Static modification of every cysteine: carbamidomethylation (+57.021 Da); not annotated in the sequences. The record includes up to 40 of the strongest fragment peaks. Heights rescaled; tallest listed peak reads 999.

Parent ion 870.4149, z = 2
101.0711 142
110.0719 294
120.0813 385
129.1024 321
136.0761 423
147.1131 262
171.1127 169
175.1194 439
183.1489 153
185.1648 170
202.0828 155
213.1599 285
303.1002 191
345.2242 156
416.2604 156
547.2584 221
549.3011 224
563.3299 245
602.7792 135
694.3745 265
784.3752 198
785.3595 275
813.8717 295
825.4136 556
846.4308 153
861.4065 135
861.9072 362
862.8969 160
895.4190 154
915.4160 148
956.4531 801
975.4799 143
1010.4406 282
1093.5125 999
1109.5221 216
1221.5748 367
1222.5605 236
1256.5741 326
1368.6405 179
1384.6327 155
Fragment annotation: 1093.5125 [y9] | 956.4531 [y8] | 825.4136 [y7] | 175.1194 [y1] | 120.0813 [F immonium] | 1221.5748 [y10] | 861.9072 [parent-NH3 2+] | 813.8717 [y14 2+] | 110.0719 [H immonium] | 785.3595 [y13 2+] | 694.3745 [y6] | 563.3299 [y5] | 547.2584 [y9 2+] | 784.3752 [b7] | 1368.6405 [y11] | 171.1127 [b2] | 345.2242 [y3] | 416.2604 [y4] | 202.0828 [int. SN] | 915.4160 [b8] | 101.0711 [Q immonium] | 602.7792 [y10-NH3 2+] | 861.4065 [parent-H2O 2+]
Best match: IGSNFQHMMMFAGLR [99%]
Elemental formula: C76H118N22O19S3 | Mass error: +2.7 ppm | Backbone bonds with an ion: 12 of 14 | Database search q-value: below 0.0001 | Protein match: Sodium/hydrogen exchanger 6 (SLC9A6, Q92581) | Residues: 476-490 | Protein's organism: Homo sapiens

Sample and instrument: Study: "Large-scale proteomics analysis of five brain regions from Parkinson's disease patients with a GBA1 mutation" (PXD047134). The specimen is from Homo sapiens. Experimental condition: material: brain tissue; clinical group: idiopathic Parkinson's disease. Digest: trypsin. MS/MS on Q Exactive HF, fragmentation by HCD.